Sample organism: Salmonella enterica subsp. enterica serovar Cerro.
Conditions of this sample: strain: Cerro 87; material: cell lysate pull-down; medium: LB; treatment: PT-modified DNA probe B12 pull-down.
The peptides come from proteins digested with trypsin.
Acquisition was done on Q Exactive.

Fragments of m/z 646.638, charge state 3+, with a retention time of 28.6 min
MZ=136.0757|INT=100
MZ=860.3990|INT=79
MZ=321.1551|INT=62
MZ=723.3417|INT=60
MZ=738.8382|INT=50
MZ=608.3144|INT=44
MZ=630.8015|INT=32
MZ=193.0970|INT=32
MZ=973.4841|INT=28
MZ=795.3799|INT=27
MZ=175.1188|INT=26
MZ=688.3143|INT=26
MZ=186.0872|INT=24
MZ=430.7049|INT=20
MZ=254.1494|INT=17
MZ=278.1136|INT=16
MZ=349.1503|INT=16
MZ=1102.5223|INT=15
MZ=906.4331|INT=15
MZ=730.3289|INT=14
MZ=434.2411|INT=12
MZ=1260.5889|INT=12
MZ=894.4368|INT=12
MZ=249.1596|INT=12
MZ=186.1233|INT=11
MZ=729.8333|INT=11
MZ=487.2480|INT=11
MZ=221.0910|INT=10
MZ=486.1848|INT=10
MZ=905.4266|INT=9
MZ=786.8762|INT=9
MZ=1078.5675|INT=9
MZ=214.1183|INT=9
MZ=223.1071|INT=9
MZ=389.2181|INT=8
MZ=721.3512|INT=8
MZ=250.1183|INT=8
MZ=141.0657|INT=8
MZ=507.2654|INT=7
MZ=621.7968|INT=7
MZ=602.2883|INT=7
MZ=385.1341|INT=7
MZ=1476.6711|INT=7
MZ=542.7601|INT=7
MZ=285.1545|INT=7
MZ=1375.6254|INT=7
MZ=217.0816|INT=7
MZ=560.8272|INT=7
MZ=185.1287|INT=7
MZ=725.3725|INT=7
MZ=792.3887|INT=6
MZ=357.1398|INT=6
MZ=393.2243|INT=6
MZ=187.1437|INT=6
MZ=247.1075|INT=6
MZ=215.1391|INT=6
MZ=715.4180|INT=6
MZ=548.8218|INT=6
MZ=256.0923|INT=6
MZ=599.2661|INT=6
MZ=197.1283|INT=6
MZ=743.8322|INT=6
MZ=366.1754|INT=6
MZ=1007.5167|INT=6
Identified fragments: y1 at 175.12, y3 at 393.22, y4 at 507.27, y5 at 608.31, y6 at 723.34, y7 at 860.40, y7²⁺ at 430.70, y8 at 973.48, y8²⁺ at 487.25, y9 at 1102.52, y10²⁺ at 602.29, y11 at 1260.59, y11²⁺ at 630.80, y12 at 1375.63, y12²⁺ at 688.31, y13 at 1476.67, y13²⁺ at 738.84, y14²⁺ at 795.38, y16²⁺ at 905.43, b3 at 186.09, b4 at 349.15, y9-H2O²⁺ at 542.76, y11-H2O²⁺ at 621.80, y13-H2O²⁺ at 729.83, y13-NH3²⁺ at 730.33, a4 at 321.16, int(LT-CO) at 187.14, int(GY-CO) at 193.10, int(LT-H2O) at 197.13, int(LT) at 215.14, int(TD) at 217.08, int(GY) at 221.09, int(GGY) at 278.11, int(LHD) at 366.18, immonium Y at 136.08
Call: AGGYLTDGTELHDTNFAR (confidence 99%)
PTMs: none | Chemical formula: C83H124N24O30 | Share of listed intensity explained: 77% | Bonds covered: 15 of 17 | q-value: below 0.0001 | Observed mass: 1936.892 Da | Stretches of unproven order: A1-G2, F16-A17